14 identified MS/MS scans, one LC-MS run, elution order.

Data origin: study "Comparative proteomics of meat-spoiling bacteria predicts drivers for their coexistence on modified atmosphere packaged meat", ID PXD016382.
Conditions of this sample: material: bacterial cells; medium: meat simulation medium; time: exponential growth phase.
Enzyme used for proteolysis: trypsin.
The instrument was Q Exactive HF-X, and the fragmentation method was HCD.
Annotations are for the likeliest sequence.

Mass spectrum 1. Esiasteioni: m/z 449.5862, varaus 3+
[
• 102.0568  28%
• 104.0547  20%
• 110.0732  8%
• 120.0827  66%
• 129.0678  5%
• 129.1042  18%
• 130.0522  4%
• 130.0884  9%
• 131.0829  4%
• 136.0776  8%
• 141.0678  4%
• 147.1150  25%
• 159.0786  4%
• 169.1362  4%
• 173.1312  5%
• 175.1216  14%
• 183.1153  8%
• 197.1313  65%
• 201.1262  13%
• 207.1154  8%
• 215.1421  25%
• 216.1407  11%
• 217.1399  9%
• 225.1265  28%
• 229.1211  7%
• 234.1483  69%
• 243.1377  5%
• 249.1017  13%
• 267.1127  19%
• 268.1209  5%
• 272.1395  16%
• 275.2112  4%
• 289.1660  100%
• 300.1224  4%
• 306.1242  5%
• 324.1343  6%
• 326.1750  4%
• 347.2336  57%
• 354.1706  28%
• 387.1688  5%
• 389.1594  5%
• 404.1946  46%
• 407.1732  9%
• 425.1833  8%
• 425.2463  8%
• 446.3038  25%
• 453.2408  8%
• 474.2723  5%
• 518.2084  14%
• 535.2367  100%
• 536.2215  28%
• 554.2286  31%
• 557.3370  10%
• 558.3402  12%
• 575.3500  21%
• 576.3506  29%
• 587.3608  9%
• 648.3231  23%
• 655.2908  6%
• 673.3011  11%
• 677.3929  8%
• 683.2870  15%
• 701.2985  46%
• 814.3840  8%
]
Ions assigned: y1 at 147.1150 | y2 at 275.2112 | y6 at 677.3929 | b2 at 159.0786 | y1-17 at 130.0884 | b2-18 at 141.0678 | a2 at 131.0829
Plausible peptides:
1. TGPSDLVTSVDKK	high, 90%

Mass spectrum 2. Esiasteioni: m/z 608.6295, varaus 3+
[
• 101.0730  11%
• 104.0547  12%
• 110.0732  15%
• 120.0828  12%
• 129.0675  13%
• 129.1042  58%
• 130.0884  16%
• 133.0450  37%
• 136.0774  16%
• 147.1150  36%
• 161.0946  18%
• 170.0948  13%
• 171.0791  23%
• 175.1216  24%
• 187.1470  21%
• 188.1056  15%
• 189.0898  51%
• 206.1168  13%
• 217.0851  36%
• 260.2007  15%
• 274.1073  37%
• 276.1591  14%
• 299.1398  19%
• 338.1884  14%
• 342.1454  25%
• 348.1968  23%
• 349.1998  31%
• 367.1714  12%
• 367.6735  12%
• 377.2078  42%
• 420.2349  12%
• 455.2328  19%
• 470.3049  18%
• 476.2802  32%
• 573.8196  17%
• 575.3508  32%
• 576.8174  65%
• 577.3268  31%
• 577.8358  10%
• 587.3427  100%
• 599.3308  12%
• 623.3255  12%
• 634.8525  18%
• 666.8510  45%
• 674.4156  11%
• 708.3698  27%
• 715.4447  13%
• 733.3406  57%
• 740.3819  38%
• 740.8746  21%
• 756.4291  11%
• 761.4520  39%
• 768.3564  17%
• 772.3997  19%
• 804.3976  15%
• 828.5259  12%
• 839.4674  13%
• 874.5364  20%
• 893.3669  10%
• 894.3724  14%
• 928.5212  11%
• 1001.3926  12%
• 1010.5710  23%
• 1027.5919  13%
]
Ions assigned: y1 at 175.1216 | y5 at 587.3427 | y6 at 715.4447 | y7 at 828.5259 | y10^2+ at 573.8196 | y12^2+ at 666.8510 | y15^2+ at 804.3976 | b2 at 217.0851 | b3 at 274.1073 | y12-64^2+ at 634.8525 | y15-64^2+ at 772.3997 | a2 at 189.0898 | immonium M at 104.0547
Plausible peptides:
1. TDGAM[Oxidation]DAGNM[Oxidation]LKPMLAR	high, 90%

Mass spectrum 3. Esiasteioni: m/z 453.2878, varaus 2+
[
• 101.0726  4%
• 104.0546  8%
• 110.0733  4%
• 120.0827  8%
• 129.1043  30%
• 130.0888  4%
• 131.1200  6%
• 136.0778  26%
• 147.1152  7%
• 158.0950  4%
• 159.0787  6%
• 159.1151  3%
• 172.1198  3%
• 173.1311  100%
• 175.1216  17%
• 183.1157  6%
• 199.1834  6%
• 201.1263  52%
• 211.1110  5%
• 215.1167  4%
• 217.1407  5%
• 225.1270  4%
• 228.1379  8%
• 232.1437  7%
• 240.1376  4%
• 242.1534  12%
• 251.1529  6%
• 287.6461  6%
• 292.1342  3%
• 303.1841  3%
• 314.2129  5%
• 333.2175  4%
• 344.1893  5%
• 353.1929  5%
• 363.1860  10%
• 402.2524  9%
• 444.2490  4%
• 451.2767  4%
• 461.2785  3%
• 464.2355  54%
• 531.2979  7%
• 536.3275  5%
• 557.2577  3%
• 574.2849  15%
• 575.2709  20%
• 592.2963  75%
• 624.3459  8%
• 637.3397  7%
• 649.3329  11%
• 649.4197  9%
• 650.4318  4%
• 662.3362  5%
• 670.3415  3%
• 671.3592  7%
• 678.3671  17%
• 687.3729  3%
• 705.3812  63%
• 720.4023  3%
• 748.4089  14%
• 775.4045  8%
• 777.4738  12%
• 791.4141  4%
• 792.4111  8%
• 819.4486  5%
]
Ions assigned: y1 at 175.1216 | y4 at 536.3275 | y6 at 777.4738 | y1-17 at 158.0950 | b2-17 at 240.1376 | immonium F at 120.0827
Plausible peptides:
1. KQLFTLR	high, 90%

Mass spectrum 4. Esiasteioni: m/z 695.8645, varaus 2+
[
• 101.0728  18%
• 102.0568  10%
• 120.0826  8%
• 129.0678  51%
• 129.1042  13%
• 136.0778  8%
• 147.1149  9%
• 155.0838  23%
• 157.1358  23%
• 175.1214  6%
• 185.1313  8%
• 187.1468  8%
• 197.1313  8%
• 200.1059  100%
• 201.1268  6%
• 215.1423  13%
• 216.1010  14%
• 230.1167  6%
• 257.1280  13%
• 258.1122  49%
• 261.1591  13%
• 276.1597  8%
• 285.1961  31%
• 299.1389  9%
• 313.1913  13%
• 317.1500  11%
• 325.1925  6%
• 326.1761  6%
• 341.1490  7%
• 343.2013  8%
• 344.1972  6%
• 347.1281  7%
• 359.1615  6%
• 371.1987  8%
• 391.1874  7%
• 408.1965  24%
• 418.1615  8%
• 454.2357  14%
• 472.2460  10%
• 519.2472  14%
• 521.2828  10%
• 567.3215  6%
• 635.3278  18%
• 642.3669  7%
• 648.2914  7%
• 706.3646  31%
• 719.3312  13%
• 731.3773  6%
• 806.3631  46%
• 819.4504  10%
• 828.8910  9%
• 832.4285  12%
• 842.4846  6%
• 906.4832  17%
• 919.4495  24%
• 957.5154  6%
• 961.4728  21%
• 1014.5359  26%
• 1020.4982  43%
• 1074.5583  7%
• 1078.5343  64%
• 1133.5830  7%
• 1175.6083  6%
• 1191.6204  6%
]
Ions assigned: y1 at 147.1149 | y2 at 261.1591 | y3 at 408.1965 | y4 at 521.2828 | y5 at 635.3278 | y6 at 706.3646 | y7 at 819.4504 | y8 at 906.4832 | y10 at 1078.5343 | y11 at 1191.6204 | b2 at 129.0678 | b3 at 200.1059 | b4 at 313.1913 | y1-18 at 129.1042 | y3-64 at 344.1972 | y6-64 at 642.3669 | y8-64 at 842.4846 | y9-64 at 957.5154 | y10-64 at 1014.5359 | a2 at 101.0728 | a4 at 285.1961
Plausible peptides:
1. GAAIGDSLANIM[Oxidation]NK	very high, 99%
Probably mixed in: GAEITISAEGADEK, charge 2, m/z 695.84; its peaks: b3 at 258.1122 | y2 at 276.1597 | b4 at 371.1987 | y3 at 391.1874 | b5 at 472.2460 | y5 at 519.2472 | y6 at 648.2914 | y7 at 719.3312 | y8 at 806.3631 | y9 at 919.4495 | y10 at 1020.4982 | y11 at 1133.5830

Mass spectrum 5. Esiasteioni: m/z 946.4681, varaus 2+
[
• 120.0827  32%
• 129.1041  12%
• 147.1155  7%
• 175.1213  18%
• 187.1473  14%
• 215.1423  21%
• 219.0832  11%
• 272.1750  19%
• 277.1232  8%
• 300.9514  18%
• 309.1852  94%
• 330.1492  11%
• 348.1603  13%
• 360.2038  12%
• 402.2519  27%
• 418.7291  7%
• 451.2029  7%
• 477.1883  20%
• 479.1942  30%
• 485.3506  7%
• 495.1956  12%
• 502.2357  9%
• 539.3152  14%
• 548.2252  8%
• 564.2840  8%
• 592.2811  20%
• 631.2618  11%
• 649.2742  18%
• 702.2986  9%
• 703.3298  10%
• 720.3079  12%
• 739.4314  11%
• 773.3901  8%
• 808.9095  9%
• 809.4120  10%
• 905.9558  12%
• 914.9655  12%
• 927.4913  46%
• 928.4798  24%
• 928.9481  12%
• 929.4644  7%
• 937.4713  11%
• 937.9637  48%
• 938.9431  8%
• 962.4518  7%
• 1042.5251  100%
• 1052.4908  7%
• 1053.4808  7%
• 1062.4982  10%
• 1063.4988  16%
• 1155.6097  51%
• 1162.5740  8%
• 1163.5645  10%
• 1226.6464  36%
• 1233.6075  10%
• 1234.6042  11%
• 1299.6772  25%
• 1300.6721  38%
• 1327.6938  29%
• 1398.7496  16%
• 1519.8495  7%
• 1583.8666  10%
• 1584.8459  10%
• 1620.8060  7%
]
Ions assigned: y1 at 175.1213 | y4 at 402.2519 | y5 at 539.3152 | y7 at 739.4314 | y9 at 927.4913 | b2 at 277.1232 | b3 at 348.1603 | b4 at 495.1956 | b3-18 at 330.1492 | b4-18 at 477.1883 | b5-64 at 502.2357 | b5-18 at 548.2252 | b6-18 at 649.2742 | b7-18 at 720.3079 | p-18^2+ at 937.4713 | p-17^2+ at 937.9637 | immonium F at 120.0827
Plausible peptides:
1. EFAM[Oxidation]ATALNGMSLHGGLR	high, 90%

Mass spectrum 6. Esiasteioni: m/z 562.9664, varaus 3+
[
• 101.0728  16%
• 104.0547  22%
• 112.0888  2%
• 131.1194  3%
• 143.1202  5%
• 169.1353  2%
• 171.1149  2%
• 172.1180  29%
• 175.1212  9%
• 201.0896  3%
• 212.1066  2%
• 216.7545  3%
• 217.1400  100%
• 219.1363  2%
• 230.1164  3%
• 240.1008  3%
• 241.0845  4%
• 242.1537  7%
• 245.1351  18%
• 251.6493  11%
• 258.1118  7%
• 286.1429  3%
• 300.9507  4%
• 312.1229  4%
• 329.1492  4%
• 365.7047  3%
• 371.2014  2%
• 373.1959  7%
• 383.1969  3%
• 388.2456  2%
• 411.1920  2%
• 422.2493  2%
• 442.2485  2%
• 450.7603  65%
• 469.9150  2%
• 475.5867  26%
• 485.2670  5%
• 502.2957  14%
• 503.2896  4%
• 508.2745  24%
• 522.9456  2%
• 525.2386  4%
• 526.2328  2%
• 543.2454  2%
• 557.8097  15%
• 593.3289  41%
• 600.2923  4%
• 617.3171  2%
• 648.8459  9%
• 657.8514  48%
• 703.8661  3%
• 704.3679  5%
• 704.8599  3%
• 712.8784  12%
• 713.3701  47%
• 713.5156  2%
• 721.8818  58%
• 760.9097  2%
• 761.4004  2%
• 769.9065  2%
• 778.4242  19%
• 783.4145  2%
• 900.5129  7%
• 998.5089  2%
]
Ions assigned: y1 at 175.1212 | y3 at 388.2456 | y4 at 502.2957 | y4^2+ at 251.6493 | y5 at 617.3171 | y6^2+ at 365.7047 | y7^2+ at 422.2493 | y8 at 900.5129 | y8^2+ at 450.7603 | y9^2+ at 508.2745 | y10^2+ at 557.8097 | y11^2+ at 593.3289 | y12^2+ at 657.8514 | y13^2+ at 721.8818 | y14^2+ at 778.4242 | b2 at 245.1351 | b3 at 373.1959 | y4-17 at 485.2670 | y5-17 at 600.2923 | y8-17^2+ at 442.2485 | y9-17 at 998.5089 | y12-18^2+ at 648.8459 | y13-18^2+ at 712.8784 | y14-17^2+ at 769.9065 | a2 at 217.1400 | internal AV-28 at 143.1202 | internal AV at 171.1149 | internal EA at 201.0896 | internal QE-28 at 230.1164 | internal QE-18 at 240.1008 | internal LQ at 242.1537 | internal QE at 258.1118 | internal AVD at 286.1429 | internal QEA at 329.1492 | immonium Q at 101.0728 | immonium M at 104.0547 | immonium R-17 at 112.0888
Plausible peptides:
1. MLQEAVDGLIDNGRR	very high, 99%

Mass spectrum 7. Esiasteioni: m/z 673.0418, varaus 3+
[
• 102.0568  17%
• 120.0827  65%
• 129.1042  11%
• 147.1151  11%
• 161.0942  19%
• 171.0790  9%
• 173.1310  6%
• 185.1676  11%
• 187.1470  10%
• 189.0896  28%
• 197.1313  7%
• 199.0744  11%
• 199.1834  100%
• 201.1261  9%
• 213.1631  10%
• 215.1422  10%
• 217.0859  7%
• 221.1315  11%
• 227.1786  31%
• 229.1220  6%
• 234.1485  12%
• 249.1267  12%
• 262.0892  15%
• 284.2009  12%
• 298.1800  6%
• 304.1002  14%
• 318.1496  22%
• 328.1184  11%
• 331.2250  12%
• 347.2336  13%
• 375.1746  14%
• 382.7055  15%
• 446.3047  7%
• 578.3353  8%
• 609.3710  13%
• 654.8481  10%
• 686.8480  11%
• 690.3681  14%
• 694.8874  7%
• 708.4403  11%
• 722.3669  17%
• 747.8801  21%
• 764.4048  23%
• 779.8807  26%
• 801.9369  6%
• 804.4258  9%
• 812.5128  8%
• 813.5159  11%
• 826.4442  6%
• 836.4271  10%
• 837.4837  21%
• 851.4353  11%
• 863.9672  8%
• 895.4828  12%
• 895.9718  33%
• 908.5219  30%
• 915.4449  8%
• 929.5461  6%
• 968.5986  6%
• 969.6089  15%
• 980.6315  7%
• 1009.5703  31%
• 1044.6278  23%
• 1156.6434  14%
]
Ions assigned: y1 at 147.1151 | y9 at 1044.6278 | y12^2+ at 694.8874 | y14^2+ at 801.9369 | y16^2+ at 895.9718 | b2 at 227.1786 | b3 at 284.2009 | y1-18 at 129.1042 | y9-64 at 980.6315 | y10-17^2+ at 578.3353 | y16-64^2+ at 863.9672 | a2 at 199.1834 | internal GMD at 304.1002
Plausible peptides:
1. IIGMDVTDQPALDKLM[Oxidation]IK	high, 90%

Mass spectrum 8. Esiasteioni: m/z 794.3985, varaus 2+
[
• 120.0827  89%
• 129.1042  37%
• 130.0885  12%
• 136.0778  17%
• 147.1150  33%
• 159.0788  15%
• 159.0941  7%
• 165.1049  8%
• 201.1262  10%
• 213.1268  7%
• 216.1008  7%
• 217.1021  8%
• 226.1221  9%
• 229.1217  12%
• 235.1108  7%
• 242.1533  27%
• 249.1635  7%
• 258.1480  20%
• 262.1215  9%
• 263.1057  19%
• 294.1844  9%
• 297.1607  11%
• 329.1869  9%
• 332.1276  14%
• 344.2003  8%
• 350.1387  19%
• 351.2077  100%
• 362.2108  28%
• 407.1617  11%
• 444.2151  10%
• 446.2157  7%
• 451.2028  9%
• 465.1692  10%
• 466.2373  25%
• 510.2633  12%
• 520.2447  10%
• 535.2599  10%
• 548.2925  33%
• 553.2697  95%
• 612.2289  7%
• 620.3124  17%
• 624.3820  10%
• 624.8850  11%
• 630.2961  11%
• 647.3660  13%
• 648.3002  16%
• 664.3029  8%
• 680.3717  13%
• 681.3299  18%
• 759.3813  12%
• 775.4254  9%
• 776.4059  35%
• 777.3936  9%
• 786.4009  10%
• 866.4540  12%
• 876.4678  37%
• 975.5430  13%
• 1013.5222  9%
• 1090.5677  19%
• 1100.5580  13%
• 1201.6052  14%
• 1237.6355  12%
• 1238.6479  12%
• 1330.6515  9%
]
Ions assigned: y1 at 147.1150 | y4 at 510.2633 | y6 at 680.3717 | y7 at 866.4540 | y8 at 1013.5222 | y9 at 1100.5580 | y10 at 1201.6052 | y11 at 1330.6515 | b2 at 159.0788 | b3 at 258.1480 | y1-18 at 129.1042 | y1-17 at 130.0885 | y3-18 at 329.1869 | immonium F at 120.0827 | immonium Y at 136.0778 | immonium W at 159.0941
Plausible peptides:
1. SAVETSFWGIYAEK	very high, 99%

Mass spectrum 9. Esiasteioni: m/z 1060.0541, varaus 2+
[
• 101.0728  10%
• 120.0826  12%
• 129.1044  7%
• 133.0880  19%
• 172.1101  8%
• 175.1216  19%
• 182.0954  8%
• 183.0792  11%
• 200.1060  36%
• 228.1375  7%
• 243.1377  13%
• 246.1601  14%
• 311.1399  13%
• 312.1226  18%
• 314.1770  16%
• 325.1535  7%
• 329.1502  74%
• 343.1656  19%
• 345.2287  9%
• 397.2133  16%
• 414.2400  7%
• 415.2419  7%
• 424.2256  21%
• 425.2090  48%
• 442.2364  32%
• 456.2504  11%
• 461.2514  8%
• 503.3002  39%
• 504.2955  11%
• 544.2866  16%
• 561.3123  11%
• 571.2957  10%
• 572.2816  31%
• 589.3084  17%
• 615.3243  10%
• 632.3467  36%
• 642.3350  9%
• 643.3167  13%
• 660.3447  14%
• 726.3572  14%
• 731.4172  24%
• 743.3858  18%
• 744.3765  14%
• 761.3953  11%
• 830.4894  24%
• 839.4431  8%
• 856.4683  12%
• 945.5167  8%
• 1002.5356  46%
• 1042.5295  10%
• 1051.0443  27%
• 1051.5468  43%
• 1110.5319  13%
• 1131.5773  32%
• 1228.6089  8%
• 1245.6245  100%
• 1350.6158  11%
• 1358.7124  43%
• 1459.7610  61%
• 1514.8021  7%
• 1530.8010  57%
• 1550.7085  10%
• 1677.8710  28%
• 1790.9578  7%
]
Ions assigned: y1 at 175.1216 | y2 at 246.1601 | y3 at 345.2287 | y5 at 503.3002 | y6 at 632.3467 | y7 at 731.4172 | y8 at 830.4894 | y9 at 945.5167 | y10 at 1002.5356 | y11 at 1131.5773 | y12 at 1245.6245 | y13 at 1358.7124 | y14 at 1459.7610 | y15 at 1530.8010 | y16 at 1677.8710 | y16^2+ at 839.4431 | y17 at 1790.9578 | b2 at 200.1060 | b3 at 329.1502 | b4 at 442.2364 | b5 at 589.3084 | b6 at 660.3447 | b7 at 761.3953 | y6-17 at 615.3243 | y12-17 at 1228.6089 | b2-18 at 182.0954 | b2-17 at 183.0792 | b3-18 at 311.1399 | b3-17 at 312.1226 | b4-18 at 424.2256 | b4-17 at 425.2090 | b5-18 at 571.2957 | b5-17 at 572.2816 | b6-18 at 642.3350 | b6-17 at 643.3167 | b7-18 at 743.3858 | b8-18 at 856.4683 | a1 at 101.0728 | a2 at 172.1101 | a4 at 414.2400 | a5 at 561.3123 | p-18^2+ at 1051.0443 | p-17^2+ at 1051.5468 | internal IN at 228.1375 | internal EL at 243.1377 | internal AEL at 314.1770 | immonium F at 120.0826
Plausible peptides:
1. QAELFATINEGDVVEGTVAR	very high, 99%

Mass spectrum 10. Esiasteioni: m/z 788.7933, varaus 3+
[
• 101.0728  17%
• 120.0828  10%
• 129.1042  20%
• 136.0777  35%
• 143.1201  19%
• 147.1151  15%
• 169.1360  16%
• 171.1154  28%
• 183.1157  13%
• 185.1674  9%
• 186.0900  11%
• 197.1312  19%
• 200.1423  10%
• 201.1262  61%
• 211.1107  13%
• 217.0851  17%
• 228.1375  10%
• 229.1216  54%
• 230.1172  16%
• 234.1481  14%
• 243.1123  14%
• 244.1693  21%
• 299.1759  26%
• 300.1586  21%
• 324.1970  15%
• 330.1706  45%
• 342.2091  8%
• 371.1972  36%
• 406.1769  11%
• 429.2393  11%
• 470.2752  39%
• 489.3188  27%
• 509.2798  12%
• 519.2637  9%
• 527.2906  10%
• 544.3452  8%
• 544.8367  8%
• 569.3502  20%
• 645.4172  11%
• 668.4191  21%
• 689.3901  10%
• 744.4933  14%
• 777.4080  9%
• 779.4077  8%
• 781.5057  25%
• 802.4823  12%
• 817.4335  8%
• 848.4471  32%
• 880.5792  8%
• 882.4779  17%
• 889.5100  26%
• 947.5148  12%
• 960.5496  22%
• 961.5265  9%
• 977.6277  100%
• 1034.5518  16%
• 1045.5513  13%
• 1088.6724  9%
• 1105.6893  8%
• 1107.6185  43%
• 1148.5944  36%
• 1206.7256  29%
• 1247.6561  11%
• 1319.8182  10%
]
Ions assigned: y1 at 147.1151 | y2 at 234.1481 | y4 at 470.2752 | y5 at 569.3502 | y6 at 668.4191 | y7 at 781.5057 | y8 at 880.5792 | y9 at 977.6277 | y9^2+ at 489.3188 | y10 at 1105.6893 | y12 at 1319.8182 | b2 at 229.1216 | b3 at 342.2091 | b5 at 527.2906 | b8 at 882.4779 | b9 at 1045.5513 | y1-18 at 129.1042 | y10-17 at 1088.6724 | y10-18^2+ at 544.3452 | y10-17^2+ at 544.8367 | b2-18 at 211.1107 | b3-18 at 324.1970 | b5-18 at 509.2798 | a2 at 201.1262 | internal IG-28 at 143.1201 | internal PV-28 at 169.1360 | internal IG at 171.1154 | internal GQ at 186.0900 | internal PV at 197.1312 | internal IN-28 at 200.1423 | internal IN at 228.1375 | internal TQ at 230.1172 | internal NQ at 243.1123 | internal IGQ at 299.1759 | internal NQY at 406.1769 | internal INQY at 519.2637 | internal PVIVVH at 645.4172 | immonium Q at 101.0728 | immonium Y at 136.0777
Plausible peptides:
1. EVIGQINQYLTQPVIVVHVSK	very high, 99%
Probably mixed in: TDLVNSVAEATELSK, charge 2, m/z 788.92; its peaks: b2 at 217.0851 | b3 at 330.1706 | b4 at 429.2393 | y7 at 777.4080 | y8 at 848.4471 | y9 at 947.5148 | y10 at 1034.5518 | y11 at 1148.5944

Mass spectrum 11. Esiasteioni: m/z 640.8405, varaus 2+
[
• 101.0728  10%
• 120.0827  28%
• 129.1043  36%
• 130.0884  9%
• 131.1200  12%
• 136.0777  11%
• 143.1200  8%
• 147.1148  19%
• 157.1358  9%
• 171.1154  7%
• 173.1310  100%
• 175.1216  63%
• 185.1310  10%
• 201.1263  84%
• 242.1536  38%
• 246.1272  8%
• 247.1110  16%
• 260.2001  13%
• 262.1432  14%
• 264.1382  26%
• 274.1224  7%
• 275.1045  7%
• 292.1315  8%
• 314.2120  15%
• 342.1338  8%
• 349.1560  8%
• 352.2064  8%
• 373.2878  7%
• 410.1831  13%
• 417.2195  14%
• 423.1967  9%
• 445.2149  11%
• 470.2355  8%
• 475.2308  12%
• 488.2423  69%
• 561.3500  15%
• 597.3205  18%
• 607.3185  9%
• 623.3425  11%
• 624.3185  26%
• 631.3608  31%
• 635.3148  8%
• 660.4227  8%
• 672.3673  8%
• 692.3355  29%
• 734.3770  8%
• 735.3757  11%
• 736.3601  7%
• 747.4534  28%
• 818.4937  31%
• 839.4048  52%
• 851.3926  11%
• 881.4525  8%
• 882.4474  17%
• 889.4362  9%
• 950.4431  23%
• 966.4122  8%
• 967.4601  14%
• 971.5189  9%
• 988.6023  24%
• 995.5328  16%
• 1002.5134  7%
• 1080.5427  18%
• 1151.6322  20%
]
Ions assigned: y1 at 147.1148 | y2 at 262.1432 | y4 at 488.2423 | y5 at 635.3148 | y6 at 692.3355 | y7 at 839.4048 | y8 at 967.4601 | y9 at 1080.5427 | y10^2+ at 597.3205 | b2 at 201.1263 | b3 at 314.2120 | y1-18 at 129.1043 | y1-17 at 130.0884 | y4-18 at 470.2355 | y8-17 at 950.4431 | y8-18^2+ at 475.2308 | b9-17 at 1002.5134 | a2 at 173.1310 | internal LQ at 242.1536 | internal PED at 342.1338 | immonium Q at 101.0728 | immonium F at 120.0827
Plausible peptides:
1. SLLQFGFPEDK	very high, 99%
Probably mixed in: QYGLASVGMILK, charge 2, m/z 640.37; its peaks: y2 at 260.2001 | b2 at 292.1315 | b3 at 349.1560 | y3 at 373.2878 | y5 at 561.3500 | y6 at 660.4227 | y7 at 747.4534 | y8 at 818.4937 | y10 at 988.6023

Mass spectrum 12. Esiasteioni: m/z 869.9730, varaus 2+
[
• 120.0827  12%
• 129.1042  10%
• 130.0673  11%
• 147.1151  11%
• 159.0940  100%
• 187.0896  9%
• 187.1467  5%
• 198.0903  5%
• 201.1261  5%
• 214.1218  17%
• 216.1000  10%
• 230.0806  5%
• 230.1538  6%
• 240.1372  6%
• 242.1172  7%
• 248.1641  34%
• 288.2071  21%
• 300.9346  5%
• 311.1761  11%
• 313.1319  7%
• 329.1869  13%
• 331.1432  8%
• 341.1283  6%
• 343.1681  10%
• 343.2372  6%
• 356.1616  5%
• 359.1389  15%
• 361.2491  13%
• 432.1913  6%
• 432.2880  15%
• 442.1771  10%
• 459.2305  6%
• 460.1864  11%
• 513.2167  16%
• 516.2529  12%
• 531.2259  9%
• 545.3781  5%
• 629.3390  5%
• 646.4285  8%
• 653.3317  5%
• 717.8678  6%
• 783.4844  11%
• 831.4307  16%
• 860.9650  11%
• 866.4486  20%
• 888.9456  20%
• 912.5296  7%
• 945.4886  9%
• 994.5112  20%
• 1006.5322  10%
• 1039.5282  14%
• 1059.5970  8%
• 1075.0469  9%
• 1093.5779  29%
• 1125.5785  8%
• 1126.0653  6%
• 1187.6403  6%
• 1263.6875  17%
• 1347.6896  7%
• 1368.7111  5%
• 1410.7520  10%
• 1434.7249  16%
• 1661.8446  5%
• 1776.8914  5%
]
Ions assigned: y2 at 288.2071 | y5 at 653.3317 | y8 at 866.4486 | y9 at 994.5112 | y10 at 1093.5779 | y12 at 1263.6875 | y13 at 1410.7520 | b2 at 216.1000 | b3 at 329.1869 | b2-18 at 198.0903 | b3-18 at 311.1761 | b4-17 at 459.2305 | b5-17 at 516.2529 | b6-17 at 629.3390 | p-18^2+ at 860.9650 | internal GGV at 214.1218 | immonium F at 120.0827
Plausible peptides:
1. QSLFGIVQGGVYSDLR	very high, 99%

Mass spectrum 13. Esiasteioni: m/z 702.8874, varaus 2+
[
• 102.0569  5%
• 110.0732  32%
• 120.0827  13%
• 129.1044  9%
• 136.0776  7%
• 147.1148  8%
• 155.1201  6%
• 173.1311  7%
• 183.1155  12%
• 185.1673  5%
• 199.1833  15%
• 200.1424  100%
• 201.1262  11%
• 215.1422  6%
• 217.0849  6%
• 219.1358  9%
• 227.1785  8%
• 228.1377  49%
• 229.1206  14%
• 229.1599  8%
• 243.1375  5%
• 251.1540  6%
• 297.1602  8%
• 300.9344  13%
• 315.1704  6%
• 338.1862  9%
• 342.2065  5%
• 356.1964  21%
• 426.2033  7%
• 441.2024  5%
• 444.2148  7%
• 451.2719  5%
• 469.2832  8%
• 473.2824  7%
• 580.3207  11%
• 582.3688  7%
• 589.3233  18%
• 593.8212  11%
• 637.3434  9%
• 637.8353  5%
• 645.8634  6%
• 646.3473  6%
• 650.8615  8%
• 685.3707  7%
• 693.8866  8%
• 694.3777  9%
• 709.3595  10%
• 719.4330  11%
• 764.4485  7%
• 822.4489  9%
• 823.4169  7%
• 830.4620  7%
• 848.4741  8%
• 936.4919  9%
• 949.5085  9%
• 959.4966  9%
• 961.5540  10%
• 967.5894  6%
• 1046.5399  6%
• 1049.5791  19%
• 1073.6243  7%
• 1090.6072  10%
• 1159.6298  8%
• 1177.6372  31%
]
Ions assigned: y2 at 219.1358 | y3 at 356.1964 | y4 at 469.2832 | y5 at 582.3688 | y6 at 719.4330 | y7 at 848.4741 | y8 at 961.5540 | y9 at 1090.6072 | y10 at 1177.6372 | y10^2+ at 589.3233 | y11^2+ at 645.8634 | b2 at 228.1377 | b3 at 315.1704 | b4 at 444.2148 | b8 at 936.4919 | b9 at 1049.5791 | b10^2+ at 593.8212 | b11^2+ at 637.3434 | y2-18 at 201.1262 | y3-18 at 338.1862 | y4-18 at 451.2719 | y7-18 at 830.4620 | y10-18 at 1159.6298 | y10-18^2+ at 580.3207 | b3-18 at 297.1602 | b4-18 at 426.2033 | a2 at 200.1424 | p-18^2+ at 693.8866 | p-17^2+ at 694.3777 | internal LL-28 at 199.1833 | internal EL-28 at 215.1422 | internal SE at 217.0849 | internal LL at 227.1785 | internal EL at 243.1375 | internal HL at 251.1540 | immonium E at 102.0569 | immonium H at 110.0732
Plausible peptides:
1. NLSELEHLLHSI	very high, 99%

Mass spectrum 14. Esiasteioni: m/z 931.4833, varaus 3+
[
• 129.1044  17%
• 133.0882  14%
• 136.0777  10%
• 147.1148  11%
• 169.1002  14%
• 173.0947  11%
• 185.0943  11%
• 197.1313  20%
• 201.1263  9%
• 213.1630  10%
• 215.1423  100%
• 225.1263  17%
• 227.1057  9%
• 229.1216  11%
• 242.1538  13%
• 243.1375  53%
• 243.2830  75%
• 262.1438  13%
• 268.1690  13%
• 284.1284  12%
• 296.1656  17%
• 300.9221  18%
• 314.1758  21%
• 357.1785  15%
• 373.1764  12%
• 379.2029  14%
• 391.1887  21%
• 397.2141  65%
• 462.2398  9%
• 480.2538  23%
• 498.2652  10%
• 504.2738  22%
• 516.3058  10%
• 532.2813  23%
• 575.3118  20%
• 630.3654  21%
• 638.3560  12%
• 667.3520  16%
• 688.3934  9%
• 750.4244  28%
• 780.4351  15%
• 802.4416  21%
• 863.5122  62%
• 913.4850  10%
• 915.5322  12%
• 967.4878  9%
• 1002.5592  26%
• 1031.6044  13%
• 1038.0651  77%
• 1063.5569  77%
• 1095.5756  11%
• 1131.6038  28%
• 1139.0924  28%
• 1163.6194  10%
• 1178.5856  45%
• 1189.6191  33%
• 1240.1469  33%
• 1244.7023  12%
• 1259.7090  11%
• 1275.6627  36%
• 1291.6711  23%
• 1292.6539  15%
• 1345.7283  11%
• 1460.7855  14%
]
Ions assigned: y1 at 147.1148 | y2 at 262.1438 | y3 at 391.1887 | y4 at 504.2738 | y5 at 575.3118 | y6 at 688.3934 | y7 at 802.4416 | y8 at 915.5322 | y9 at 1002.5592 | y10 at 1131.6038 | y11 at 1244.7023 | y12 at 1345.7283 | y18^2+ at 1038.0651 | y19^2+ at 1095.5756 | y20^2+ at 1139.0924 | y21^2+ at 1189.6191 | y22^2+ at 1240.1469 | y23^2+ at 1275.6627 | b2 at 243.1375 | b3 at 314.1758 | y1-18 at 129.1044 | y3-18 at 373.1764 | b2-18 at 225.1263 | b3-18 at 296.1656 | b4-18 at 397.2141 | b5-18 at 498.2652 | a2 at 215.1423 | internal AT at 173.0947 | internal SL at 201.1263 | internal PE at 227.1057
Plausible peptides:
1. ELATTSDPEIFKDTLESLNLAIEDK	high, 90%